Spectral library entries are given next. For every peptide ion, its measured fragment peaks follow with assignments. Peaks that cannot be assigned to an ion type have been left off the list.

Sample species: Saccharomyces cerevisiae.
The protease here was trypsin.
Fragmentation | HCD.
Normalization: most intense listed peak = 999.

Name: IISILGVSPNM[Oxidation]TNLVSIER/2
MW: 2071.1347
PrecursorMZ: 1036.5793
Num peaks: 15
175.120 470 y1
199.182 386 a2
227.176 380 b2
296.199 893 b3-H2O
314.210 834 b3
409.284 483 b4-H2O
427.295 445 b4
504.282 427 y4
931.524 276 y8
1225.665 932 b12-NH3
1289.659 999 y11
1312.702 965 y12-CH4SO
1376.698 824 y12
1532.787 483 y14
1533.781 507 y14 M+1
ID confidence: 0.99

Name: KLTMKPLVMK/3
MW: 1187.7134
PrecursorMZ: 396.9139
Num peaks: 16
101.107 38 a1
104.053 135 imm M
129.103 999 y1-H2O
130.087 399 y1-NH3
147.113 610 y1
260.143 50 y2-H2O
278.155 124 y2
294.184 107 y5(2+)
310.214 104 internal-PLV
326.209 54 b3-NH3
343.236 72 b3
377.223 81 y3
474.277 53 b4
490.308 108 y4
587.361 225 y5
715.458 42 y6
ID confidence: 0.99

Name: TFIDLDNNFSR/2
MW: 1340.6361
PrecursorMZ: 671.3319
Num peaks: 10
120.081 277 imm F
175.120 154 y1
221.130 999 a2
249.125 389 b2
637.306 299 y5
662.321 212 p-H2O(2+)
752.337 324 y6
865.419 319 y7
980.448 655 y8
1093.533 443 y9
ID confidence: 0.99

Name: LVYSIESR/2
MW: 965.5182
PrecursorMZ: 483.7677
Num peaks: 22
136.076 285 imm Y
158.093 23 y1-NH3
173.129 272 internal-SI-CO
175.119 72 y1
185.166 679 a2
201.124 69 internal-SI
213.161 173 b2
215.140 18 internal-IE-CO
223.109 36 internal-YS-CO
243.135 13 internal-IE
245.126 24 y2-NH3
251.104 36 internal-YS
262.152 170 y2
330.167 11 internal-SIE
374.170 17 y3-NH3
391.195 58 y3
504.279 106 y4
573.305 14 y5-H2O
591.312 322 y5
736.367 60 y6-H2O
754.376 999 y6
853.445 106 y7
ID confidence: 0.99